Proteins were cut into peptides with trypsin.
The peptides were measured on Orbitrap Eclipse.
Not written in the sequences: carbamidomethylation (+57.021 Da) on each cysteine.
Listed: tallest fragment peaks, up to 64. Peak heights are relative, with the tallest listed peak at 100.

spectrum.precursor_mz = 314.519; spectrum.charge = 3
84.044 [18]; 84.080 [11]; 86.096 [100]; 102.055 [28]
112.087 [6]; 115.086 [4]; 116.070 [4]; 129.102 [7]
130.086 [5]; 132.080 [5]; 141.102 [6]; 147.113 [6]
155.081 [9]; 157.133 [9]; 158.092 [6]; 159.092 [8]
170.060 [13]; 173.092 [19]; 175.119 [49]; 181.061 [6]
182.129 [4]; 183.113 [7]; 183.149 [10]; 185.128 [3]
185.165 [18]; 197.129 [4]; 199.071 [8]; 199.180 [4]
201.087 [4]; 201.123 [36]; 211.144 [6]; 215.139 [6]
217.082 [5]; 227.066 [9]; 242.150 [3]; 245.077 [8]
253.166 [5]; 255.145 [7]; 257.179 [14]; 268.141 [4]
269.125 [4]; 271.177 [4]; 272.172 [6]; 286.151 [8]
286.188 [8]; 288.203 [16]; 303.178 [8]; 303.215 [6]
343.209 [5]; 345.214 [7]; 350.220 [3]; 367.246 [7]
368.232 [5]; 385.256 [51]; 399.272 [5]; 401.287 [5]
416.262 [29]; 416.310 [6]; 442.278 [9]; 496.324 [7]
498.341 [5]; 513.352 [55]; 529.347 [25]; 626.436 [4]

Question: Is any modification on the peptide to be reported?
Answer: No.

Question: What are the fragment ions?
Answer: 86.096 immonium L/I, 112.087 immonium R-NH3, 158.092 y1-NH3, 175.119 y1, 197.129 b2-H2O, 215.139 b2, 271.177 y2-NH3, 288.203 y2, 401.287 y3, 498.341 y4

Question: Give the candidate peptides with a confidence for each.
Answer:
- TINDPLLR 99%